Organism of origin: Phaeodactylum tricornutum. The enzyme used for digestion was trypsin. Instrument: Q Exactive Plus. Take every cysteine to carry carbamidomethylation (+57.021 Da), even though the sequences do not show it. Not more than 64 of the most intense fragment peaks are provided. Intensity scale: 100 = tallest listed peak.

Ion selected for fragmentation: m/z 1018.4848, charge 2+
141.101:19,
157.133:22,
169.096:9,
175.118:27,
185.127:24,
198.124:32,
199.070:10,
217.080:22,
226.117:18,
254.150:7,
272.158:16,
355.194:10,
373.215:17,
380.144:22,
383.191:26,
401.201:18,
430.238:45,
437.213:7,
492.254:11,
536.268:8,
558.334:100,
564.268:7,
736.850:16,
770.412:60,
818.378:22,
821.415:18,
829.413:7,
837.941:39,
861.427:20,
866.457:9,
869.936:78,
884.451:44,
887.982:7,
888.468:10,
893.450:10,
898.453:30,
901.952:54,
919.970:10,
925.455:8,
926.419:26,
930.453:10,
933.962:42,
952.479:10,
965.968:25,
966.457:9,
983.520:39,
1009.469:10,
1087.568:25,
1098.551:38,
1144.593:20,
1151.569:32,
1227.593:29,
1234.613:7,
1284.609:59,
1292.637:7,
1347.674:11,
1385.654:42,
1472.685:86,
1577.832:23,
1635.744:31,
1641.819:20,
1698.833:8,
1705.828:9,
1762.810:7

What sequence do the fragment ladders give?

The precursor ion (m/z 1018.4848, charge 2+) has a neutral mass of 2034.955 Da.

The y ladder begins at 19.018 (water plus a proton) and is read from the C-terminus:
y1 175.118: +156.100 = R
y3 373.215: +198.097 = a gap that fits P + T (order open)
y4 430.238: +57.023 = G
y5 558.334: +128.096 = K
y7 770.412: +212.078 = a gap that fits D + P (order open)
y8 884.451: +114.039 = N
y9 983.520: +99.069 = V
y10 1098.551: +115.031 = D
y11 1227.593: +129.042 = E
y12 1284.609: +57.016 = G
y13 1385.654: +101.045 = T
y14 1472.685: +87.031 = S
y15 1635.744: +163.059 = Y
Whole peptide (MH+) minus the last y ion: 400.22 = residues not identified by this step

b fragments, read from the N-terminus, starting with one proton (1.007):
b2 185.127: +184.120 = a gap that fits A + L/I (order open)
b3 272.158: +87.031 = S
b4 401.201: +129.043 = E
b5 564.268: +163.067 = Y

These singly charged ions give only part of the sequence: [184.120]SEYSTGEDVN[212.078]KG[198.097]R.

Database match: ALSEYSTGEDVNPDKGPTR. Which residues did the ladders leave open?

184.120: AL, 184.121 by calculation
212.078: PD, 212.080 by calculation
198.097: PT, 198.100 by calculation
Calculated mass 2034.949 Da; observed 2034.955 Da.

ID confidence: near certain
Peak annotations:
175.118 → y1
373.215 → y3
430.238 → y4
558.334 → y5
770.412 → y7
884.451 → y8
983.520 → y9
1098.551 → y10
1227.593 → y11
1284.609 → y12
1385.654 → y13
1472.685 → y14
736.850 → y14^2
1635.744 → y15
818.378 → y15^2
926.419 → y17^2
185.127 → b2
272.158 → b3
401.201 → b4
564.268 → b5
254.150 → b3-H2O
383.191 → b4-H2O
157.133 → a2
536.268 → a5
1009.469 → precursor-H2O^2
199.070 → internal SE-H2O
217.080 → internal SE
380.144 → internal SEY